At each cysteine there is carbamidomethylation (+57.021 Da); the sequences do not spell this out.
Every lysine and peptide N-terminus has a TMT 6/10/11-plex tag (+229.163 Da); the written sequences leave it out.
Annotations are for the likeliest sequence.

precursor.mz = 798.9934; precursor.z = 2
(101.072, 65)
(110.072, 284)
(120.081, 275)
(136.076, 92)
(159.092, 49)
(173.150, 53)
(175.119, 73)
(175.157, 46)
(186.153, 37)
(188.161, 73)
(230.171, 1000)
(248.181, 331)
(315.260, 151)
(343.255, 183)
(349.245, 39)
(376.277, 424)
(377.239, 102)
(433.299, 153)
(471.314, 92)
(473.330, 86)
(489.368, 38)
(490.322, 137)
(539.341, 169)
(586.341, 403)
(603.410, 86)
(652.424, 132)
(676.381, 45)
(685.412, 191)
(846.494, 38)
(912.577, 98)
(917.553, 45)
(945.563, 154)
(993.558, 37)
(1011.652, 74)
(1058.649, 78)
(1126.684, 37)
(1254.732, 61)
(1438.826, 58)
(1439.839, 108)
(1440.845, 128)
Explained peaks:
376.277 y1 +K
539.341 y2 +Y
652.424 y3 +L
912.577 y5 +LF
1011.652 y6 +V
1126.684 y7 +D
1254.732 y8 +Q
343.255 b1 +I
471.314 b2 +Q
586.341 b3 +D
685.412 b4 +V
945.563 b6 +LF
1058.649 b7 +L
315.260 a1
101.072 Q immonium
120.081 F immonium
136.076 Y immonium
230.171 tag ion
Plausible peptides:
#1 IQDVLFLYK (0.99)
Modified residues: only the fixed ones; Molecular formula: C72[13C]8H127N13[15N]2O18; Calculated mass: 1595.9693 Da; Precursor mass error: +1.9 ppm; Bond coverage: 7 of 8; Taxon: Homo sapiens; Stretches of unproven order: L5-F6
Further peaks fit a co-eluting peptide: FLLFGIQDGK (2+), giving y2 433.299, b2 490.322, b3 603.410, y4 676.381, y6 846.494, y7 993.558

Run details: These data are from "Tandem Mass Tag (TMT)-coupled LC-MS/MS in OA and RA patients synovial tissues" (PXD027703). The sample originates from Homo sapiens. For digestion, trypsin was used. Setup: Q Exactive, HCD.